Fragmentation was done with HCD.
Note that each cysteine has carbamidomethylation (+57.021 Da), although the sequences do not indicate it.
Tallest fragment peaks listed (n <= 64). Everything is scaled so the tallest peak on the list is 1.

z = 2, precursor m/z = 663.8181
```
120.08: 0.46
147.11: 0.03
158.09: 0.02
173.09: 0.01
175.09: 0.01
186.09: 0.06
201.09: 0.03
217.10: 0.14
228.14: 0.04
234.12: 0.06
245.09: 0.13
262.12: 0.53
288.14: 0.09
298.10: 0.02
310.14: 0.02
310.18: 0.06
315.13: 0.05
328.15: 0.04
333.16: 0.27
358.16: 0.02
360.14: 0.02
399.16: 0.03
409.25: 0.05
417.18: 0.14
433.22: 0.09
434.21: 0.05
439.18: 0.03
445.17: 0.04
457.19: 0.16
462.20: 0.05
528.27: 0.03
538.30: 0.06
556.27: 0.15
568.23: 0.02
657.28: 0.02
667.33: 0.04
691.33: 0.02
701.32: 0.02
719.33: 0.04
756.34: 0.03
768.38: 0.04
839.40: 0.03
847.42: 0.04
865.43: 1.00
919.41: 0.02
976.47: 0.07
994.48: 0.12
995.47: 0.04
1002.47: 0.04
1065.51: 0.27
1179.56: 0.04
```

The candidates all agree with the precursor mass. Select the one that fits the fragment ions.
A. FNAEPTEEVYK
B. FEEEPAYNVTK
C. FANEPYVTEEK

Option: A; peptide: FNAEPTEEVYK.

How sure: near certain
Peaks accounted for: 865.43 y(7); 262.12 b(2); 120.08 immonium F; 333.16 b(3); 1065.51 y(9); 457.19 EPTE internal; 556.27 PTEEV internal; 245.09 b(2)-NH3; 994.48 y(8); 433.22 y(7)++; 976.47 y(8)-H2O; 310.18 y(2); 186.09 NA internal; 234.12 a(2); 409.25 y(3); 315.13 NAE internal; 462.20 b(4); 434.21 a(4); 719.33 PTEEVY internal; 1179.56 y(10); 445.17 b(4)-NH3; 328.15 EPT internal; 847.42 y(7)-H2O; 768.38 y(6); 667.33 y(5); 147.11 y(1); 201.09 AE internal; 310.14 EPT-H2O internal; 360.14 TEE internal; 158.09 NA-CO internal; 358.16 EEV internal; 173.09 AE-CO internal